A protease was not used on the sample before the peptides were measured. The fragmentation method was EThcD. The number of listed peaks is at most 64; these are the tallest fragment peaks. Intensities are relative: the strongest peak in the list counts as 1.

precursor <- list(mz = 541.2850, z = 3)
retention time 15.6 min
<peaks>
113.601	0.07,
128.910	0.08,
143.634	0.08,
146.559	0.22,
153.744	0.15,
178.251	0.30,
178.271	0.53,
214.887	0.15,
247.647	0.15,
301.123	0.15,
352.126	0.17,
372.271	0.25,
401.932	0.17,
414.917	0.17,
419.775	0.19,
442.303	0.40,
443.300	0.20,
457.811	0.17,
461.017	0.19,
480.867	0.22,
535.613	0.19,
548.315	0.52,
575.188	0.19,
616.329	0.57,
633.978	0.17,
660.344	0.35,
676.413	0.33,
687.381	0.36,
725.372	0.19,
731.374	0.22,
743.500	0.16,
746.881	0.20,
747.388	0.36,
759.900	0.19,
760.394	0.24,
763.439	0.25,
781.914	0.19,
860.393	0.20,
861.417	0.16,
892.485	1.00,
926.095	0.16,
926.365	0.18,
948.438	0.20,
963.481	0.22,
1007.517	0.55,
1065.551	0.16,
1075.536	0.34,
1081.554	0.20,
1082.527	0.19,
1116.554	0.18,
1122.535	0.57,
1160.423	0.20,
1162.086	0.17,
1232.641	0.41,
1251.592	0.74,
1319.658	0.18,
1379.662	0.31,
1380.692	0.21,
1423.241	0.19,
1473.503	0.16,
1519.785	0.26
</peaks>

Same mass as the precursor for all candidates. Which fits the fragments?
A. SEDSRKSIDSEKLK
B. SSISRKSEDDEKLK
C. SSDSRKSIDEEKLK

It's B: SSISRKSEDDEKLK. Matched b, y, c and z ions per candidate: 6 for A, 16 for B and 6 for C.

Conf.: 99%
Fragment annotation:
372.271: z3
535.613: precursor-NH3^3
548.315: c5
616.329: z10^2
676.413: c6
731.374: z6
746.881: c13^2
747.388: y6
759.900: z13^2
763.439: c7
861.417: z7+H
892.485: c8
963.481: y8
1007.517: c9
1075.536: z9
1122.535: c10
1232.641: z10+H
1251.592: c11
1379.662: c12